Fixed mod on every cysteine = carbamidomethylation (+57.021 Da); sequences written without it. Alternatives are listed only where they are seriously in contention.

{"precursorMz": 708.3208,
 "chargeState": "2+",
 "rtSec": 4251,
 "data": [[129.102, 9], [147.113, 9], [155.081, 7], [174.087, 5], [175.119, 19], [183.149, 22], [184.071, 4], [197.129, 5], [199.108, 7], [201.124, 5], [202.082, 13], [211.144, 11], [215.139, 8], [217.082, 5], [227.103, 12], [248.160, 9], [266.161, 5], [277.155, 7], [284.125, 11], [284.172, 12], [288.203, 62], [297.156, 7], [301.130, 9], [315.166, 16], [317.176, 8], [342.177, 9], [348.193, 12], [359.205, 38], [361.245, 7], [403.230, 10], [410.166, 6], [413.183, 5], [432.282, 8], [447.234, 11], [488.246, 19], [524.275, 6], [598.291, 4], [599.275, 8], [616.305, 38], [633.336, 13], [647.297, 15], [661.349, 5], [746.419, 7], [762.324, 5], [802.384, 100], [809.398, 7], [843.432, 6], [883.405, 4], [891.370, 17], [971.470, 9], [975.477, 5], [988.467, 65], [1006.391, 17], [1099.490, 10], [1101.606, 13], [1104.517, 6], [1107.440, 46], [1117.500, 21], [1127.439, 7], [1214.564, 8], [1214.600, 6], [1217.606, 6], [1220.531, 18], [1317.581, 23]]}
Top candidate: GSGPEWWQEPSR
Conf.: confident
Modified residues: none | Elemental formula: C63H86N18O20 | Monoisotopic mass: 1414.6266 Da | Mass error: +0.3 ppm | Explained intensity: 45% | Backbone bonds with an ion: 8 of 11 | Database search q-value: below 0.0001 | Precursor neutral mass: 1414.627 Da
Explained peaks:
int. GP: 155.081
a3: 174.087
y1: 175.119
b3-H2O: 184.071
int. PE-CO: 199.108
b3: 202.082
int. PE: 227.103
int. GPE: 284.125
y3-NH3: 342.177
y3: 359.205
b5-H2O: 410.166
int. PEW: 413.183
y4: 488.246
y5-H2O: 598.291
y5-NH3: 599.275
y5: 616.305
y6: 802.384
y7: 988.467
y8-H2O: 1099.490
y8: 1117.500
y9: 1214.564
Probably mixed in: NSLLNQLSVYHK (2+, m/z 708.39): y1 147.113, y2 284.172, b3 315.166, y3 447.234, y5 633.336, y6 746.419, y9 1101.606

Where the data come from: The sample: organism: Cuerna striata; material: spermatostyles (pooled from several males); extract: SDS-PAGE gel slice, in-gel tryptic digest; fraction: gel slice 2. The proteins underwent trypsin digestion. Mass spectrometer used: Orbitrap Fusion Lumos.